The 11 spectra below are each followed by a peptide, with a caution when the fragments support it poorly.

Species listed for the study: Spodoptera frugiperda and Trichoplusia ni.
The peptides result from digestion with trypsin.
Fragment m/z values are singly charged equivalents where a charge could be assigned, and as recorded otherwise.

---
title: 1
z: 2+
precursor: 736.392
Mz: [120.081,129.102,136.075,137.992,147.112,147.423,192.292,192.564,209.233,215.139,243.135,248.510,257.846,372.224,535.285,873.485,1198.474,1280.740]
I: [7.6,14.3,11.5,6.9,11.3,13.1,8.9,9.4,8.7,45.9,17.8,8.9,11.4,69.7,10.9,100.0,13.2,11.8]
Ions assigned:
147.112 → y1 +K
372.224 → y4 +PAG
535.285 → y5 +Y
873.485 → y8 +PLQ
243.135 → b2 +EL
129.102 → y1-H2O
215.139 → a2
136.075 → Y immonium
Best hit: ELLDQPLQYPAGK (strong, 90%)

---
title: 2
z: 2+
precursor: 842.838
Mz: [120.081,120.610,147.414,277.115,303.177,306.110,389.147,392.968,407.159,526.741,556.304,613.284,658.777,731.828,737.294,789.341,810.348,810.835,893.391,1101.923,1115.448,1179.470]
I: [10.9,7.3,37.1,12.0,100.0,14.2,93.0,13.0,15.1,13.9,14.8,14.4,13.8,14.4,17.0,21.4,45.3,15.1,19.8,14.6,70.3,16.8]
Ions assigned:
303.177 → y3 +GAR
120.081 → F immonium
Best hit: ETNTEC[Carbamidomethyl]NFC[Carbamidomethyl]PEGAR (weak, 60%); or none of these (weak, 40%)

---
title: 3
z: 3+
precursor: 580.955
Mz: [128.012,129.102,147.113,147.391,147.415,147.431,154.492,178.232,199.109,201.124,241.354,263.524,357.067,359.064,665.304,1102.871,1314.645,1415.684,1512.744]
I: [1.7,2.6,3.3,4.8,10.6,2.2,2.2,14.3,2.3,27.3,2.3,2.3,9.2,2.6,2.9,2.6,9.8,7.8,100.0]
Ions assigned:
147.113 → y1 +K
665.304 → y7
1314.645 → y12
1415.684 → y13 +T
1512.744 → y14 +P
129.102 → y1-H2O
201.124 → a2
199.109 → internal-PT
Best hit: DIPTHRIQDTSGDSAK (strong, 90%)

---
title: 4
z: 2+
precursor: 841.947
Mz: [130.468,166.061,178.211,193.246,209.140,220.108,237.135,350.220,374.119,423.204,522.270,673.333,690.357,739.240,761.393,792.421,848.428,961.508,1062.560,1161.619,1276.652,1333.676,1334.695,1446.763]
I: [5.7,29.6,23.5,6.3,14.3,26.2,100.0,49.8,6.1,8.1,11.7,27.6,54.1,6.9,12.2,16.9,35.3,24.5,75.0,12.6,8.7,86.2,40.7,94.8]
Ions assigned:
690.357 → y6
761.393 → y7 +A
848.428 → y8 +S
961.508 → y9 +L
1062.560 → y10 +T
1161.619 → y11 +V
1276.652 → y12 +D
1333.676 → y13 +G
1446.763 → y14 +L
792.421 → y15++ +H
237.135 → b2 +VH
350.220 → b3 +L
522.270 → b5 +GD
673.333 → y6-NH3
209.140 → a2
Best hit: VHLGDVTLSAPPAYSR (very strong, 99%)

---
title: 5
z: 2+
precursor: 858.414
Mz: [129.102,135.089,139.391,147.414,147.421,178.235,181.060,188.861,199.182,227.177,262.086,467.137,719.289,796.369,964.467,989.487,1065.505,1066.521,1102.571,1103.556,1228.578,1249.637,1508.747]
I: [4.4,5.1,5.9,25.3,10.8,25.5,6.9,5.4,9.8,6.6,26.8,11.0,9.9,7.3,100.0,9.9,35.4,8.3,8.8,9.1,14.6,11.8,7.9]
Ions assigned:
796.369 → y6
964.467 → y8 +PA
1065.505 → y9 +T
1228.578 → y10 +Y
227.177 → b2 +IL
129.102 → y1-H2O
199.182 → a2
262.086 → internal-NM[Oxidation]
719.289 → internal-PAEEYE
Best hit: ILNM[Oxidation]YTPAEEYEVK (strong, 90%)

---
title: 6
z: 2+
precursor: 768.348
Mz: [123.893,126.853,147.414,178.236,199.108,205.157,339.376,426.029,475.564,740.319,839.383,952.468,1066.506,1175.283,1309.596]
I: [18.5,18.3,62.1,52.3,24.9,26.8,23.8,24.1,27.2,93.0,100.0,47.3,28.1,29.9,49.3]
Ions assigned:
740.319 → y5
839.383 → y6 +V
952.468 → y7 +L
1066.506 → y8 +N
1309.596 → y10 +NE
199.108 → a2
Best hit: PENENLVQC[Carbamidomethyl]YNR (strong, 90%)

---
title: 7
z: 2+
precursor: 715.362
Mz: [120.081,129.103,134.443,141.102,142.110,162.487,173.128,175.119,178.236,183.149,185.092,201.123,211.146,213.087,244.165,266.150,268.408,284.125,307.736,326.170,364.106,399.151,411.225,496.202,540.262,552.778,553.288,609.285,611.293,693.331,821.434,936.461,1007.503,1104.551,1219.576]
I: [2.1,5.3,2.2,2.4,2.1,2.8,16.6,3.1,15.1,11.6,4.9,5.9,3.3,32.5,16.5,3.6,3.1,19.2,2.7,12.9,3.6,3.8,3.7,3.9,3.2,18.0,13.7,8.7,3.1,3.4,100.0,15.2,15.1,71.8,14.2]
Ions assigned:
175.119 → y1 +R
540.262 → y4 +YAM
611.293 → y5 +A
821.434 → y7 +PL
411.225 → y7++
936.461 → y8 +D
1007.503 → y9 +A
1104.551 → y10 +P
552.778 → y10++
1219.576 → y11 +D
211.146 → b2 +LP
326.170 → b3 +D
609.285 → b6 +PAD
183.149 → a2
185.092 → internal-PD-CO
213.087 → internal-PD
284.125 → internal-DPA
399.151 → internal-DPAD
496.202 → internal-PDPAD
Best hit: LPDPADPLAYAMR (very strong, 99%)

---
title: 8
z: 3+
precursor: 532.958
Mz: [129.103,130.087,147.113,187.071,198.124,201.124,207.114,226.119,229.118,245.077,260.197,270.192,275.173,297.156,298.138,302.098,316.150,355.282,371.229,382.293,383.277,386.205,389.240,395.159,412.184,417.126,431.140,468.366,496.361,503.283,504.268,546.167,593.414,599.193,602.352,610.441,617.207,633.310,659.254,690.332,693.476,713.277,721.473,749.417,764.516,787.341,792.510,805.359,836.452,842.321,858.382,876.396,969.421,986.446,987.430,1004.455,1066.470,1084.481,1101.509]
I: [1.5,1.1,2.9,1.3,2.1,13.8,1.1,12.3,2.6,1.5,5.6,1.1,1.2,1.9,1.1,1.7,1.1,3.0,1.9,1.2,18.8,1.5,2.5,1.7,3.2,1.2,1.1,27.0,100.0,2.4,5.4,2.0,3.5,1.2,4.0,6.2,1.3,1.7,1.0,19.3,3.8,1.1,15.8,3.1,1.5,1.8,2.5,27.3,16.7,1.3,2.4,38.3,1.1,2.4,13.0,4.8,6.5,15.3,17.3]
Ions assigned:
147.113 → y1 +K
260.197 → y2 +L
389.240 → y3 +E
504.268 → y4 +D
633.310 → y5 +E
690.332 → y6 +G
805.359 → y7 +D
876.396 → y8 +A
1004.455 → y9 +Q
1101.509 → y10 +P
270.192 → b2 +RL
383.277 → b3 +L
496.361 → b4 +I
593.414 → b5 +P
721.473 → b6 +Q
792.510 → b7 +A
129.103 → y1-H2O
130.087 → y1-NH3
371.229 → y3-H2O
787.341 → y7-H2O
858.382 → y8-H2O
986.446 → y9-H2O
987.430 → y9-NH3
1084.481 → y10-NH3
355.282 → a3
468.366 → a4
693.476 → a6
764.516 → a7
187.071 → internal-AD
198.124 → internal-PQ-CO
226.119 → internal-PQ
245.077 → internal-ED
297.156 → internal-PQA
302.098 → internal-DGE
412.184 → internal-PQAD
417.126 → internal-DGED
431.140 → internal-GEDE
Best hit: RLLIPQADGEDELK (very strong, 99%)

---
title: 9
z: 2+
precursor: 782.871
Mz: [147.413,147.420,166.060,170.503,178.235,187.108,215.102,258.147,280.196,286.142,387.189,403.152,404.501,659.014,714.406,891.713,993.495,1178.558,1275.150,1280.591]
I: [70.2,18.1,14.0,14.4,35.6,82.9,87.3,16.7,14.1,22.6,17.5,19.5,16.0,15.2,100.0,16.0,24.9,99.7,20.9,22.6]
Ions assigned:
714.406 → y6
1178.558 → y10
215.102 → b2 +DV
286.142 → b3 +A
387.189 → b4 +T
187.108 → a2
258.147 → a3
Best hit: DVATGEDYPEVLEK (strong, 90%)

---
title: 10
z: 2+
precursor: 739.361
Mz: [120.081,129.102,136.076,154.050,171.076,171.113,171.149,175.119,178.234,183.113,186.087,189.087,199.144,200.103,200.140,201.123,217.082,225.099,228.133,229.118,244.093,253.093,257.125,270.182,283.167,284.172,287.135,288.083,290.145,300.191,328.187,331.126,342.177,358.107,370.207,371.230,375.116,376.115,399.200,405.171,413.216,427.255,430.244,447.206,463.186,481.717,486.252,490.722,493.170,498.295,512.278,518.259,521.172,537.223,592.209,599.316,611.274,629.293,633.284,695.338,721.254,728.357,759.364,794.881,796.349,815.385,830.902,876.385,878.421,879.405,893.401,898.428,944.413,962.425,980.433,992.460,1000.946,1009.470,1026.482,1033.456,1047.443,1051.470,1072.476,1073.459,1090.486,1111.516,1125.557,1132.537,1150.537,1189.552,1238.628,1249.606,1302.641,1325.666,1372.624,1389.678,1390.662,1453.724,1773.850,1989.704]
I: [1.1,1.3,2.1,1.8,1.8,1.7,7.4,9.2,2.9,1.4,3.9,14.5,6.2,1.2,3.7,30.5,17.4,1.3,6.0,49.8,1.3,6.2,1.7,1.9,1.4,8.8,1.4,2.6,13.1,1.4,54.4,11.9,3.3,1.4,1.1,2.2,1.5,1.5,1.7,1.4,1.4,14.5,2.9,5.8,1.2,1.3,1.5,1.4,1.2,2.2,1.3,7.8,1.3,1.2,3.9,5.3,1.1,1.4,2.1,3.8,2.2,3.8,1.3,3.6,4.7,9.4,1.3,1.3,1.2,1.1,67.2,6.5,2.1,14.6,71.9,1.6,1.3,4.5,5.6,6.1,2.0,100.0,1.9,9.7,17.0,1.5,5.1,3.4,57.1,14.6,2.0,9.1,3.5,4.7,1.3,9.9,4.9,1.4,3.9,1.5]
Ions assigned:
175.119 → y1 +R
290.145 → y2 +D
405.171 → y3 +D
518.259 → y4 +I
633.284 → y5 +D
796.349 → y6 +Y
893.401 → y7 +P
447.206 → y7++
980.433 → y8 +S
490.722 → y8++
1051.470 → y9 +A
1150.537 → y10 +V
1249.606 → y11 +V
229.118 → b2 +DI
328.187 → b3 +V
427.255 → b4 +V
498.295 → b5 +A
962.425 → y8-H2O
481.717 → y8-H2O++
1033.456 → y9-H2O
1132.537 → y10-H2O
201.123 → a2
300.191 → a3
171.113 → internal-VA
171.149 → internal-VV-CO
199.144 → internal-VV
270.182 → internal-VVA
463.186 → internal-SPYD
136.076 → Y immonium
Best hit: DIVVASPYDIDDR (very strong, 99%)

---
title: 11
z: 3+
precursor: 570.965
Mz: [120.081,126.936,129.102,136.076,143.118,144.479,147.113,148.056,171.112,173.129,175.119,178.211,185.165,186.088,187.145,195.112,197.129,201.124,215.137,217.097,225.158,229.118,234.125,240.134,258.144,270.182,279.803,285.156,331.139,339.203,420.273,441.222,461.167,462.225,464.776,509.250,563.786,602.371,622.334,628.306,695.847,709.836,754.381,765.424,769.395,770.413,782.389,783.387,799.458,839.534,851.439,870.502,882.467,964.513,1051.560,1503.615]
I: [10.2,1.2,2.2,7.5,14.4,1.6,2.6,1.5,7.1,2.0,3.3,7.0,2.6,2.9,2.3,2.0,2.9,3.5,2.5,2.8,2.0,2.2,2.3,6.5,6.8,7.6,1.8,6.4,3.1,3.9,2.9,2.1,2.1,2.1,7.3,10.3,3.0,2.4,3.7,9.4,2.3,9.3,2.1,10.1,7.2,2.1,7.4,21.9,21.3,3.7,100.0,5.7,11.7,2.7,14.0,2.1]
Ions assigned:
175.119 → y1 +R
441.222 → y3 +HE
754.381 → y6 +AEL
851.439 → y7 +P
964.513 → y8 +I
1051.560 → y9 +S
171.112 → b2 +GL
270.182 → b3 +V
695.847 → b13-NH3++
143.118 → a2
173.129 → internal-SI-CO
201.124 → internal-SI
229.118 → internal-VE
120.081 → F immonium
Best hit: GLVENFSIPAELHER (very strong, 99%)